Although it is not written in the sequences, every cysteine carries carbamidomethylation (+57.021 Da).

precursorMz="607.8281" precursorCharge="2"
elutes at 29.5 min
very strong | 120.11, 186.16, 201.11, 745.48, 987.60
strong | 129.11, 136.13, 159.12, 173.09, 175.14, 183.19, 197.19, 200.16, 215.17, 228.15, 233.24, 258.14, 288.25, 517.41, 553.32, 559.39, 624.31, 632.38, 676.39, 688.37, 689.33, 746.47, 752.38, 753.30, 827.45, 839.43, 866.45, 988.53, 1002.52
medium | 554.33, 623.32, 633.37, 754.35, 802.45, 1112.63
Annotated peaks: y1 at 175.14, y4 at 517.41, y5 at 632.38, y6 at 745.48, y8 at 987.60, b2 at 228.15, a2 at 200.16, y5 M+1 at 633.37, y6 M+1 at 746.47, y8 M+1 at 988.53
Matches:
* LNNQIDQLTR: 0.99
Mods: none
Theoretical neutral mass: 1213.6415 Da
Neutral mass: 1213.642 Da
Order not shown by the fragments: L1-N2, N3-Q4, Q7-T9

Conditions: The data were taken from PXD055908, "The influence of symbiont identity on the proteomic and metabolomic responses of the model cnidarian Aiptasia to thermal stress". The sample was prepared from Exaiptasia diaphana. Digested with trypsin. Fragmentation was carried out by HCD, with Orbitrap Fusion Lumos as the instrument. Fragment m/z values are accurate only to about 0.5.